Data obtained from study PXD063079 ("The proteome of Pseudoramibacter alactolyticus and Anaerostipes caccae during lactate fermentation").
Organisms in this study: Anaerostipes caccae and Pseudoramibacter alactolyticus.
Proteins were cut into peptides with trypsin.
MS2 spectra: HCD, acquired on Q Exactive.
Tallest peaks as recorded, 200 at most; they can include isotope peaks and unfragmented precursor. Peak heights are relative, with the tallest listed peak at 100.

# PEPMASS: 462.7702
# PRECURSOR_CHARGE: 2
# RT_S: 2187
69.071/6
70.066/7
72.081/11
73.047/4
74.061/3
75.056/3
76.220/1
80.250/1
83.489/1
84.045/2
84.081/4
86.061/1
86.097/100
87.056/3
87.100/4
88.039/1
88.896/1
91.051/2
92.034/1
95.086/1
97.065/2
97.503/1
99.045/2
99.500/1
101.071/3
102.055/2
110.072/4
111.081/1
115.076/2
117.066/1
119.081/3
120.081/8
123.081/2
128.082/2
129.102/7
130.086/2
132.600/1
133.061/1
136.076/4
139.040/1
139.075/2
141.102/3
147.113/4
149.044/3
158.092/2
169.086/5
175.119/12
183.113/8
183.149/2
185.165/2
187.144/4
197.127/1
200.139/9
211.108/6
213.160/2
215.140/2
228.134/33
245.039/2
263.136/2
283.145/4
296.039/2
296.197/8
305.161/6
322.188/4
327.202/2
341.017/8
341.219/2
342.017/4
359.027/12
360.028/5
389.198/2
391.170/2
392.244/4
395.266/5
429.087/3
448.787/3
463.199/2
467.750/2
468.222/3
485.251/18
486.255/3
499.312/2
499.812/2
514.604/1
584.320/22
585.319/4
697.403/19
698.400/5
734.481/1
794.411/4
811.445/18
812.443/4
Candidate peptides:
#1 INIVYFR | almost certain
Molecular formula: C45H69N11O10
Calculated monoisotopic mass: 923.5229 Da
Error: +3.2 ppm
Matched intensity: 61%
Bond coverage: 6 of 6
Precursor neutral mass: 923.526 Da
Order taken from the database: none
Annotation: 86.097 L/I immonium, 228.134 b2+, 584.320 y4+, 697.403 y5+, 811.445 y6+, 485.251 y3+, 175.119 y1+, 72.081 V immonium, 200.139 a2+, 120.081 F immonium, 211.108 b2-NH3+, 305.161 y2-NH3+, 698.400 y5+ 13C, 136.076 Y immonium, 812.443 y6+ 13C, 585.319 y4+ 13C, 322.188 y2+, 87.100 L/I immonium 13C, 87.056 N immonium, 468.222 y3-NH3+, 486.255 y3+ 13C, 185.165 int IV-CO, 327.202 int NIV, 341.219 b3+, 158.092 y1-NH3+, 213.160 int IV